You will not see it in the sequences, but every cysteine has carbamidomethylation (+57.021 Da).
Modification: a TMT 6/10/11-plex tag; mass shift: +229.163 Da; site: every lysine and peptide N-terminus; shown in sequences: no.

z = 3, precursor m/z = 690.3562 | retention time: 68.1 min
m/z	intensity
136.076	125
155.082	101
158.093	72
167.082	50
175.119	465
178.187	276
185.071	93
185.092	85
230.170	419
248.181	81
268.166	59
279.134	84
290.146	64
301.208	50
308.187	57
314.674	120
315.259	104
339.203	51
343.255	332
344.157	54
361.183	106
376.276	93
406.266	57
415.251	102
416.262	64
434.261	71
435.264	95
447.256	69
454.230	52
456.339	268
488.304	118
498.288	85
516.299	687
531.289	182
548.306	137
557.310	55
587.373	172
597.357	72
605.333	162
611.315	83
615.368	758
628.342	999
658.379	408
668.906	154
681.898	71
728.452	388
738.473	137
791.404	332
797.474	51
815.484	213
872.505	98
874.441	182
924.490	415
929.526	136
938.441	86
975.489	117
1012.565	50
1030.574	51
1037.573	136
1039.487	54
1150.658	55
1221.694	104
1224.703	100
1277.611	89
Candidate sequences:
- ANTVLSGGTTM(ox)YPGIADR | 99%
Modifications: oxidation on M11 | Molecular formula: C85[13C]4H146N23[15N]O30S | Share of listed intensity explained: 64% | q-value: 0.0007 | Measured neutral mass: 2068.047 Da | Termini: one end was not made by the enzyme | Order not fixed by the main ion series: G14-I15
Annotation: 175.12 y1 +R, 290.15 y2 +D, 361.18 y3 +A, 531.29 y5 +GI, 628.34 y6 +P, 314.67 y6^2, 791.40 y7 +Y, 938.44 y8 +M(ox), 1039.49 y9 +T, 301.21 b1 +A, 415.25 b2 +N, 516.30 b3 +T, 615.37 b4 +V, 728.45 b5 +L, 815.48 b6 +S, 872.51 b7 +G, 929.53 b8 +G, 1030.57 b9 +T, 158.09 y1-NH3, 344.16 y3-NH3, 611.32 y6-NH3, 874.44 y8-CH4SO, 975.49 y9-CH4SO, 1277.61 y13-CH4SO, 498.29 b3-H2O, 597.36 b4-H2O, 797.47 b6-H2O, 1012.57 b9-H2O, 488.30 a3, 587.37 a4, 155.08 internal PG, 268.17 internal PGI, 339.20 internal PGIA, 454.23 internal PGIAD, 136.08 Y immonium, 230.17 cleaved tag

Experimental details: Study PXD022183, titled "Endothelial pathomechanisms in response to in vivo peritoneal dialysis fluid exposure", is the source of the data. The sample was obtained from Homo sapiens. Micro-dissected arteriolar rings lysed in urea/thiourea/CHAPS buffer, FASP tryptic digestion, TMT 10-plex labelling, pooled, high-pH reverse-phase offline fractionation, low-pH nano-LC-MS/MS with data-dependent top-15 HCD on Orbitrap. Digestion protease: trypsin. MS instrument: Q Exactive | fragmentation: HCD.